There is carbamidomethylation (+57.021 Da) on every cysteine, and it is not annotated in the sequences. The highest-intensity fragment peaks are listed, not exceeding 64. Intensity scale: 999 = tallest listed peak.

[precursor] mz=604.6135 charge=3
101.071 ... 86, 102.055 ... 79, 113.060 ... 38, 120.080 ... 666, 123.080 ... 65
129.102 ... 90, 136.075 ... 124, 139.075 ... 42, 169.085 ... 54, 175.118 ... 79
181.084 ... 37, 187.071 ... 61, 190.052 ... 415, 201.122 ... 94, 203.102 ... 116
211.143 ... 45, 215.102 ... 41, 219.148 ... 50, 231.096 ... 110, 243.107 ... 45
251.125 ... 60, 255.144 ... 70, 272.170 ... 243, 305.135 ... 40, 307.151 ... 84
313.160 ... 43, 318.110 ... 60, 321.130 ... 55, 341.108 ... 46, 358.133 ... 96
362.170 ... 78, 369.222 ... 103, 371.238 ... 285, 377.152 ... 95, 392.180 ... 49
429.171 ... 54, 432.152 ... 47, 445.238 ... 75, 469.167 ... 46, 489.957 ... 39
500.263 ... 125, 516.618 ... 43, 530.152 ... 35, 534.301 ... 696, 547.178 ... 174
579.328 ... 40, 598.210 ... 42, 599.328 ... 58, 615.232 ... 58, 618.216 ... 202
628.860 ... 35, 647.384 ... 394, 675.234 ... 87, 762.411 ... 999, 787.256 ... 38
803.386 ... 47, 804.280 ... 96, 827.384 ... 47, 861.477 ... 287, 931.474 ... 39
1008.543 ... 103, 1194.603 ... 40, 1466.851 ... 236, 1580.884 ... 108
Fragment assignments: 101.071 [imm. Q], 102.055 [imm. E], 120.080 [imm. F], 136.075 [imm. Y], 175.118 [y1], 187.071 [int DA], 190.052 [b1], 215.102 [int VD], 243.107 [int QN], 255.144 [y2-17], 272.170 [y2], 318.110 [b2], 358.133 [int QND], 362.170 [int FVD], 371.238 [y3], 392.180 [int DLY], 429.171 [int QNDA], 432.152 [b3], 530.152 [b4-17], 534.301 [y4], 547.178 [b4], 618.216 [b5], 647.384 [y5], 675.234 [b6], 762.411 [y6], 787.256 [b7-17], 804.280 [b7], 861.477 [y7], 1008.543 [y8], 1194.603 [y10]
Assignment: (ac)-M(ox)QNDAGEFVDLYVPR [secure]
Elemental formula: C79H118N20O27S; Calculated monoisotopic mass: 1810.8196 Da; Precursor error: -0.5 ppm; Explained intensity: 71%; Bond coverage: 14 of 14; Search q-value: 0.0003; Precursor neutral mass: 1810.819 Da; Stretches of unproven order: none

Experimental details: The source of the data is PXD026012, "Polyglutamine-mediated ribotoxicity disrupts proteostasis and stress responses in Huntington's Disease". Species listed for the study: Homo sapiens and Mus musculus. Recorded for this sample: method: HCD, Orbitrap MS/MS peak list (MaxQuant). Digestion of the proteins employed trypsin. Note that fragments of known charge are reported as if singly charged.